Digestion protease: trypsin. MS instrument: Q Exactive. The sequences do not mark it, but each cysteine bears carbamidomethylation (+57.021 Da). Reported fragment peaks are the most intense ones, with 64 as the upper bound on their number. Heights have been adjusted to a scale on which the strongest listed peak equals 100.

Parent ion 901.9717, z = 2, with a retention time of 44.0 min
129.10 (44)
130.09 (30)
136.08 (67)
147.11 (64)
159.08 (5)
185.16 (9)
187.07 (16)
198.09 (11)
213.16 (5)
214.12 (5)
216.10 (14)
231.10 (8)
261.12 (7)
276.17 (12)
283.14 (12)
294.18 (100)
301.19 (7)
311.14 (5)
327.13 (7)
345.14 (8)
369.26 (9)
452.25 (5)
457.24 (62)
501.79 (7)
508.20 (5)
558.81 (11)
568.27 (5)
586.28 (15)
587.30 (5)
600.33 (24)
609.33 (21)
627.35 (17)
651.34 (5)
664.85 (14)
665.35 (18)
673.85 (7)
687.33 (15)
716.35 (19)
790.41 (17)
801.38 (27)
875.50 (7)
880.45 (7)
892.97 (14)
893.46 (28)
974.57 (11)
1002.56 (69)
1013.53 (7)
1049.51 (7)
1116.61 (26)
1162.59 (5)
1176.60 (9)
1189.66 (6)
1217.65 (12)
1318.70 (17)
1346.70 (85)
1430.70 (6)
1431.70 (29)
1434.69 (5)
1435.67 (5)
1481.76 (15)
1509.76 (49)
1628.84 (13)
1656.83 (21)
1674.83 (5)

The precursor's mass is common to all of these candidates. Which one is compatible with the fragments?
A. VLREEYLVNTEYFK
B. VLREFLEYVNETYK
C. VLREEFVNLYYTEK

VLREEYLVNTEYFK, option A. Match counts for b and y ions: 24 for A, 5 for B and 7 for C.

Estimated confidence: high, 99%
Fragment assignments: y(1)-18 129.10 | y(1)-17 130.09 | imm. Y 136.08 | y(1) 147.11 | a(2) 185.16 | internal-NT-18 198.09 | b(2) 213.16 | internal-VN 214.12 | internal-NT 216.10 | internal-TE 231.10 | y(2)-18 276.17 | internal-YF-28 283.14 | y(2) 294.18 | internal-YF 311.14 | internal-NTE-18 327.13 | internal-NTE 345.14 | b(3) 369.26 | b(7)^2 452.25 | y(3) 457.24 | b(8)^2 501.79 | internal-NTEY 508.20 | b(9)^2 558.81 | y(4)-18 568.27 | y(4) 586.28 | b(10)-18^2 600.33 | b(10)^2 609.33 | b(5) 627.35 | b(11)-18^2 664.85 | b(11)-18^2 M+1 665.35 | b(11)^2 673.85 | y(5) 687.33 | b(6) 790.41 | y(6) 801.38 | parent-18^2 892.97 | parent-17^2 893.46 | a(8) 974.57 | b(8) 1002.56 | y(8) 1013.53 | b(9) 1116.61 | y(9) 1176.60 | a(10) 1189.66 | b(10) 1217.65 | a(11) 1318.70 | b(11) 1346.70 | y(11) 1434.69 | y(11) M+1 1435.67 | a(12) 1481.76 | b(12) 1509.76 | a(13) 1628.84 | b(13) 1656.83